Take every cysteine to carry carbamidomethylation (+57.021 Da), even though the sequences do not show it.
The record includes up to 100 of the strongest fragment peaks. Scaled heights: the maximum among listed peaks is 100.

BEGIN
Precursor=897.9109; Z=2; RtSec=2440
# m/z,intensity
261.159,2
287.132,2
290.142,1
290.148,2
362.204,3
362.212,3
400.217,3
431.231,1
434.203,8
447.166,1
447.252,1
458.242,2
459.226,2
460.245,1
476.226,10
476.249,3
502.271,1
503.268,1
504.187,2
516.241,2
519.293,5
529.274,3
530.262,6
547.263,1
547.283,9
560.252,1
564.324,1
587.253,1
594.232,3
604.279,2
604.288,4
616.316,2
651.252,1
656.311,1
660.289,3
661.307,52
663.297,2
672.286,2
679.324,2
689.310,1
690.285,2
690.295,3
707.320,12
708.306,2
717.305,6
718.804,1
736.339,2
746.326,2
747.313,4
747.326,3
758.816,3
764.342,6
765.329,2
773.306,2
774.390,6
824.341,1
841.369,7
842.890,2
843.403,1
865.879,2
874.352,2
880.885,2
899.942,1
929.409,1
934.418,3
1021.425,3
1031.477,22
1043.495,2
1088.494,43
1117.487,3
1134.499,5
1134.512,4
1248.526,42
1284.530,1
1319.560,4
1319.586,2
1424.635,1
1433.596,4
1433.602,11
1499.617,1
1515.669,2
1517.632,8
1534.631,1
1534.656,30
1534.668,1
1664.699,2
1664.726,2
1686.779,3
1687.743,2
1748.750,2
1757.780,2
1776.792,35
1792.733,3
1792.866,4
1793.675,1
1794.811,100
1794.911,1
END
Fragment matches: y2 at 290.148, y3 at 476.226, y4 at 604.288, y5 at 661.307, y6 at 774.390, y7 at 934.418, y8 at 1031.477, y8++ at 516.241, y9 at 1088.494, y10 at 1248.526, y11 at 1319.560, y11++ at 660.289, y12 at 1433.602, y12++ at 717.305, y13 at 1534.656, y14++ at 841.369, b2 at 261.159, b3 at 362.204, b4 at 476.249, b5 at 547.283, b6 at 707.320, b7 at 764.342, b9 at 1021.425, b10 at 1134.512, b12 at 1319.586, y4-NH3 at 587.253, y12-H2O++ at 708.306, y13-NH3 at 1517.632, y13-H2O++ at 758.816, y14-NH3 at 1664.699, b4-H2O at 458.242, b4-NH3 at 459.226, b5-H2O at 529.274, b5-NH3 at 530.262, b6-H2O at 689.310, b6-NH3 at 690.295, b7-H2O at 746.326, b7-NH3 at 747.313, b10-NH3 at 1117.487, a5 at 519.293, a6 at 679.324, parent at 1794.811, internal FTNA at 434.203, internal TNAC at 447.166
Suggested sequence: IFTNACGPCIGQWDR
Estimated probability: 99%
Also possible: none
Mass error: +5.3 ppm
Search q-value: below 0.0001
Precursor neutral mass: 1793.807 Da
Order taken from the database: D14-R15

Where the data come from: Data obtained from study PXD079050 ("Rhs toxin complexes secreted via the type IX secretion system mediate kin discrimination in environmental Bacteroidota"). The sample comes from Chryseobacterium nematophagum. Digestion enzyme: trypsin. Spectra from timsTOF HT.